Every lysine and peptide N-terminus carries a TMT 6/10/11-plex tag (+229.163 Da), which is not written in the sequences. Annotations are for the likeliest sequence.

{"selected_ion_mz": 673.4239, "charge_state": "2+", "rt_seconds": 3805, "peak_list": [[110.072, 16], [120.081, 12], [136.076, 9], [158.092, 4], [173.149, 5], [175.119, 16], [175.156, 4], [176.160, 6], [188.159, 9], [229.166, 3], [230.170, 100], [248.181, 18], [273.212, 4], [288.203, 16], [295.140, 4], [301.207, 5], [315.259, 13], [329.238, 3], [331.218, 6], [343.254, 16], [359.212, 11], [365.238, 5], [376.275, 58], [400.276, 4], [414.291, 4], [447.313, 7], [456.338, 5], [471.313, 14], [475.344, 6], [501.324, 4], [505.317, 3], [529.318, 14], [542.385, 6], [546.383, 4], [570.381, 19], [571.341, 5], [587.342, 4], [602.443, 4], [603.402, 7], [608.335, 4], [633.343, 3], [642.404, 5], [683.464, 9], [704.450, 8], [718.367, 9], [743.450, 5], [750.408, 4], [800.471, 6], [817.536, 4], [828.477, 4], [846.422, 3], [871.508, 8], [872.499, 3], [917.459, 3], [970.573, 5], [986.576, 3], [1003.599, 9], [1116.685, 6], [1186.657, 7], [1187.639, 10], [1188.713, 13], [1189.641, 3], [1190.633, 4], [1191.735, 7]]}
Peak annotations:
230.17	cleaved tag
315.26	a1
343.25	b1
376.28	y1
400.28	b2
475.34	y2
501.32	a3
529.32	b3
546.38	y3
603.40	y4
642.40	b4
704.45	y5
743.45	b5
800.47	b6
817.54	y6
871.51	b7
872.50	b7 iso1
970.57	b8
986.58	y8-NH3
1003.60	y8
Proposed sequence: LGELTGAVK [99%]
Modified residues: only the fixed ones
Elemental formula: C55[13C]8H110N12[15N]2O17
Share of listed intensity explained: 47%
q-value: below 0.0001
Protein match: Translocase of inner mitochondrial membrane 44 (TIMM44, A0A9L0RWT6)
Position in protein: 125-133
Protein's organism: Equus caballus
Neutral mass: 1344.833 Da
Order not fixed by the main ion series: none

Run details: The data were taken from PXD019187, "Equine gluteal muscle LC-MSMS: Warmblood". The sample under study is from Equus caballus. The sample: strain: Warmblood; material: gluteus medius muscle; mixed groups: myofibrillar myopathy and control horses in one TMT10 set; extract: RIPA buffer protein extract, tryptic peptides. Protease: trypsin. The measurements were made on Q Exactive HF.